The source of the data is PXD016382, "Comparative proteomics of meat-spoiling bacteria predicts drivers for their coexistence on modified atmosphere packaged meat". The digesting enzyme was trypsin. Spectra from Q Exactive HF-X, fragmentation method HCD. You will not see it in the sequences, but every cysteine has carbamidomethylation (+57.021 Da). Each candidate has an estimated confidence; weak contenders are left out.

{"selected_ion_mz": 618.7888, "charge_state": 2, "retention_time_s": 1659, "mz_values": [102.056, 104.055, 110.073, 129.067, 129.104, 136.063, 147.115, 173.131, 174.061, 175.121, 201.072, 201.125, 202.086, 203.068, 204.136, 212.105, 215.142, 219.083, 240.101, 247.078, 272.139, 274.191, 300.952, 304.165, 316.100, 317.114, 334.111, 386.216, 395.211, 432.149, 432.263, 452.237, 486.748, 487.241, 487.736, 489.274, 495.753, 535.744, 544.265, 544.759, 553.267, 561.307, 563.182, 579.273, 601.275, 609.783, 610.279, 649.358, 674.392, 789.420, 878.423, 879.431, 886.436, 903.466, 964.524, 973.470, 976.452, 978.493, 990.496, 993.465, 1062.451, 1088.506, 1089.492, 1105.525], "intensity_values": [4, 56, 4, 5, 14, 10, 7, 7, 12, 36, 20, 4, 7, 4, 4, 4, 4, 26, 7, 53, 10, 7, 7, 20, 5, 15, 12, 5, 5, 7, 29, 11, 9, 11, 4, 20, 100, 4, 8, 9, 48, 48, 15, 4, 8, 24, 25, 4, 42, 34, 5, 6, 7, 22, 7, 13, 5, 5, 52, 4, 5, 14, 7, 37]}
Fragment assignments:
mz,ion
495.753,y_8²⁺
104.055,imm(M)
247.078,b_2
990.496,y_8
553.267,y_9²⁺
561.307,y_4
674.392,y_5
1105.525,y_9
175.121,y_1
789.420,y_6
432.263,y_3
219.083,a_2
610.279,prec-NH3²⁺
609.783,prec-H2O²⁺
903.466,y_7
304.165,y_2
563.182,b_5
317.114,DSN internal
1088.506,y_9-NH3
973.470,y_8-NH3
334.111,b_3
487.241,y_8-NH3²⁺
452.237,y_7²⁺
544.759,y_9-NH3²⁺
486.748,y_8-H2O²⁺
544.265,y_9-H2O²⁺
886.436,y_7-NH3
202.086,SN internal
316.100,b_3-H2O
1062.451,b_9
395.211,y_6²⁺
102.056,imm(E)
203.068,DS internal
Peptide matches:
1) MDSNDIEKER, probability 99%
Mods: none; Calculated monoisotopic mass: 1235.5452 Da; Precursor mass error: +14.4 ppm; Share of listed intensity explained: 78%; Backbone bonds with an ion: 9 of 9; Source protein: Large ribosomal subunit assembly factor BipA (typA, A0A2R8A0V0); Protein positions: 45-54; Protein's organism: Carnobacterium divergens; Cleavage: one end was not made by the enzyme; Residues the ladder does not order: none